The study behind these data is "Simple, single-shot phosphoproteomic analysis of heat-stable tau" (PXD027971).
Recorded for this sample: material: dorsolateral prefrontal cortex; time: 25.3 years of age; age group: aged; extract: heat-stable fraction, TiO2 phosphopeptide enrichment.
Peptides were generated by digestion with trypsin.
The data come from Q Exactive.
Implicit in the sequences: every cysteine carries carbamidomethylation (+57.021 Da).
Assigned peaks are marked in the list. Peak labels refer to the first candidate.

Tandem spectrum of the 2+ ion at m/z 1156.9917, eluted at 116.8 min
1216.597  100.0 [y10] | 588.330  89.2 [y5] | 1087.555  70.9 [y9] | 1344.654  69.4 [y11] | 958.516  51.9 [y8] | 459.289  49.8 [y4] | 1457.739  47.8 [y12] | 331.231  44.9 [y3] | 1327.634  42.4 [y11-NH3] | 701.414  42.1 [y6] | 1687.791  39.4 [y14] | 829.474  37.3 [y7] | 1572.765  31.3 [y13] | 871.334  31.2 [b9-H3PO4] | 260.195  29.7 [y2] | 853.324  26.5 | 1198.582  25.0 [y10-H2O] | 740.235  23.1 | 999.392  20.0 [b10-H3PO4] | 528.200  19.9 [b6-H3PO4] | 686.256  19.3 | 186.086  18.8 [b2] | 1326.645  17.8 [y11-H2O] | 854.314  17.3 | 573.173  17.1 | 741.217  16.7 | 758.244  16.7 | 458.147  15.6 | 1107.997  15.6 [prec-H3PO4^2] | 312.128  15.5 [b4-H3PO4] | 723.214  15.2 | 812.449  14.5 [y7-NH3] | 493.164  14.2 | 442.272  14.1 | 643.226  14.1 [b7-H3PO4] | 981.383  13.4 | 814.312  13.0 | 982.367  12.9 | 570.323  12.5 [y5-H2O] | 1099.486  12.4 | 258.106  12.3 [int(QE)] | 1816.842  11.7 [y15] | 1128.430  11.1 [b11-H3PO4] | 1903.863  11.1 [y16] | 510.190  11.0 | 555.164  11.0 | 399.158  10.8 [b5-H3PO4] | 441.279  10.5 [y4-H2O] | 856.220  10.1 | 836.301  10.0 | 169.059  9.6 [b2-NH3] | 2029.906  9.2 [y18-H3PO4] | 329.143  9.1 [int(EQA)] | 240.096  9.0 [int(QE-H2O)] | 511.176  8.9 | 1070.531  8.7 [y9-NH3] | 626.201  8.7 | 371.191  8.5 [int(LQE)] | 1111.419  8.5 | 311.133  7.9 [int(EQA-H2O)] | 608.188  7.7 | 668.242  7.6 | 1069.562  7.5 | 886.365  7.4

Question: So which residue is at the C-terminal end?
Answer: Lysine, i.e. K.

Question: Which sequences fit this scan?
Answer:
1. GQGS(+79.97)SEDDLQEEEQIEQAIK (very likely, 95%)
2. GQGSS(+79.97)EDDLQEEEQIEQAIK (long shot, 5%)

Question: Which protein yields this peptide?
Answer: Secretogranin-2 (SCG2, F6ZTY9, Macaca mulatta), residues 529 to 548 (not unique: other genes encoding it, 1).